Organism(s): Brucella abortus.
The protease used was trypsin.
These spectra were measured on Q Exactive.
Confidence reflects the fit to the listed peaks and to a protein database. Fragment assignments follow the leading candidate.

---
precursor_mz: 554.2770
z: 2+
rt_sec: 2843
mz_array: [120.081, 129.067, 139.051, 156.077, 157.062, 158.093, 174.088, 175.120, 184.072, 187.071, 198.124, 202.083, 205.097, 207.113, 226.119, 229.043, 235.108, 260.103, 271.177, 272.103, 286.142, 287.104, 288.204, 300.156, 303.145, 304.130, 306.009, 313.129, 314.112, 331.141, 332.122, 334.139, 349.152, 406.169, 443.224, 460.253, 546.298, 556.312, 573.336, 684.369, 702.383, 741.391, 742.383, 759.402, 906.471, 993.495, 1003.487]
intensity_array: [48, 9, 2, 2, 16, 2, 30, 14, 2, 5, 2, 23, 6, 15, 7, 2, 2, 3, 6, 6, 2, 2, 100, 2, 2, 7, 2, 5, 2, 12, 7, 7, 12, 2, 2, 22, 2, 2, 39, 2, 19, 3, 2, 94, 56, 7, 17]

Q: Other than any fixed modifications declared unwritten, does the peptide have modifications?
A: No reportable modification.

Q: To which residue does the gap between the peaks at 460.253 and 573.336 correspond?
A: They sit 113.083 apart, and that matches leucine or isoleucine (L/I) (residue mass 113.084).

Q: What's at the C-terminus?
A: R, that is, arginine.

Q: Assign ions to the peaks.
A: 120.081 -> imm(F); 158.093 -> y1-NH3; 174.088 -> a2; 175.120 -> y1; 184.072 -> b2-H2O; 187.071 -> int GE; 202.083 -> b2; 205.097 -> int FG; 207.113 -> int SF-CO; 235.108 -> int SF; 271.177 -> y2-NH3; 286.142 -> int IGD; 288.204 -> y2; 300.156 -> int GEI; 331.141 -> b3-H2O; 332.122 -> b3-NH3; 334.139 -> int FGE; 349.152 -> b3; 443.224 -> y4-NH3; 460.253 -> y4; 556.312 -> y5-NH3; 573.336 -> y5; 684.369 -> y6-H2O; 702.383 -> y6; 741.391 -> y7-H2O; 742.383 -> y7-NH3; 759.402 -> y7; 906.471 -> y8; 993.495 -> y9

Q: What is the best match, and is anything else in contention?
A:
1. NSFGEIGDLR (99%)

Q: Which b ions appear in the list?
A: b2 and b3.

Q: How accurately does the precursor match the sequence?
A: Compared with the calculated m/z (554.2751), the error amounts to +3.4 ppm.

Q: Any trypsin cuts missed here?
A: No, none.

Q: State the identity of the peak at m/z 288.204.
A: The identity of the m/z 288.204 peak is y2: the last 2 residues (LR), charge 1+.